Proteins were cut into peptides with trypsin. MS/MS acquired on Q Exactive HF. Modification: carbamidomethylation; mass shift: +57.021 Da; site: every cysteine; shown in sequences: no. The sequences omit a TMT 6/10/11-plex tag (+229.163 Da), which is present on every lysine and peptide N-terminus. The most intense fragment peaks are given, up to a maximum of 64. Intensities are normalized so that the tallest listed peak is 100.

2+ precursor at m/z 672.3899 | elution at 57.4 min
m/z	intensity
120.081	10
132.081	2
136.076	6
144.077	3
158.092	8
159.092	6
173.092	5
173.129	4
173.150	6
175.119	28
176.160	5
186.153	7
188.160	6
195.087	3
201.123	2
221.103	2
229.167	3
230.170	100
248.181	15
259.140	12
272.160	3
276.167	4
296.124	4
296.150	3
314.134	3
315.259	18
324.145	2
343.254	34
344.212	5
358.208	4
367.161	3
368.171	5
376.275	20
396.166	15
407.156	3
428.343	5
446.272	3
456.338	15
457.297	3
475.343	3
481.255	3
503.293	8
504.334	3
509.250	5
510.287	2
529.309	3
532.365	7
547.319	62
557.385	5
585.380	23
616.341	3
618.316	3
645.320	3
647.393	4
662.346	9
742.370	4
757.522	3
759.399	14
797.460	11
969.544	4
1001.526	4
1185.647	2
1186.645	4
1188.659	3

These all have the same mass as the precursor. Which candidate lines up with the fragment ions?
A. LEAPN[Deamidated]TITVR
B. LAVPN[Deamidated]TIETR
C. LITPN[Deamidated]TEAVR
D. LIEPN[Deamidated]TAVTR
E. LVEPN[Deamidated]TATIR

D; LIEPN[Deamidated]TAVTR.

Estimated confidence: 0.99
Peak labels:
175.119	y1
276.167	y2
446.272	y4
547.319	y5
662.346	y6
759.399	y7
1001.526	y9
343.254	b1
456.338	b2
585.380	b3
797.460	b5
969.544	b7
158.092	y1-NH3
259.140	y2-NH3
358.208	y3-NH3
529.309	y5-H2O
645.320	y6-NH3
742.370	y7-NH3
315.259	a1
428.343	a2
557.385	a3
173.092	int TA
173.129	int VT-CO
201.123	int VT
272.160	int TAV
296.124	int PN[Deamidated]T-H2O
314.134	int PN[Deamidated]T
230.170	tag ion